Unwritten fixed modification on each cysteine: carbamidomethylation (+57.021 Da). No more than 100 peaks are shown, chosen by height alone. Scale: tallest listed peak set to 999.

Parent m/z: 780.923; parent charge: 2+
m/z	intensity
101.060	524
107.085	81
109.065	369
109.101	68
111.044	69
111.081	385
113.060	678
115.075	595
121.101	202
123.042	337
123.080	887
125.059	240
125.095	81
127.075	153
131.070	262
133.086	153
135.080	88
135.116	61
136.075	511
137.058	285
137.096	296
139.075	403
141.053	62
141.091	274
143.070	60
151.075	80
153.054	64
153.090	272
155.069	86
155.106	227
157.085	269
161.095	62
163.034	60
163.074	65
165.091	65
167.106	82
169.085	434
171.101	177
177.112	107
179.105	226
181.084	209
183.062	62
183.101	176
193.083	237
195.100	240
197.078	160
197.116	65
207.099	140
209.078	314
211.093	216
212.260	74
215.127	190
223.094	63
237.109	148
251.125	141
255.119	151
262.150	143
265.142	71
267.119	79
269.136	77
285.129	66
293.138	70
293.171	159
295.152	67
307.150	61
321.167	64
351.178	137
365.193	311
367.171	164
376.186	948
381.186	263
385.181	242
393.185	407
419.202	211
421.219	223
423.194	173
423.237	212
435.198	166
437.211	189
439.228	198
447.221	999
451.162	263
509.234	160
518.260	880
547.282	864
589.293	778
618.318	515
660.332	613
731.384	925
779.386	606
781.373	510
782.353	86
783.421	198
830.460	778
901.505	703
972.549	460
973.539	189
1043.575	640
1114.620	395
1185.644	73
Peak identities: 136.075 Imm-Y; 262.150 y2+; 376.186 b3+; 447.221 b4+; 518.260 b5+; 547.282 y5+; 589.293 b6+; 618.318 y6+; 660.332 b7+; 830.460 y8+; 901.505 y9+; 972.549 y10+; 1043.575 y11+; 1114.620 y12+; 1185.644 y13+
What it could be:
#1 (ac)-GLYAAAAAVLAGVESR | 0.99
Molecular formula: C69H113N19O22
Calculated mass: 1559.8308 Da
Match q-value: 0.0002
From protein: 28S rRNA (cytosine-C(5))-methyltransferase (Nsun5, Q8K4F6)
Residues: 2-17
Taxon: Mus musculus
Order taken from the database: G1-Y3, V9-L10, G12-E14, S15-R16

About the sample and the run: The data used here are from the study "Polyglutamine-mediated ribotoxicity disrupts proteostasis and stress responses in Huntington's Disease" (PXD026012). The study's record names Homo sapiens and Mus musculus. The sample: method: HCD, Orbitrap MS/MS peak list (MaxQuant). The digest was prepared with trypsin. Multiply charged fragments may be listed at their singly charged m/z, since the data were charge-deconvoluted.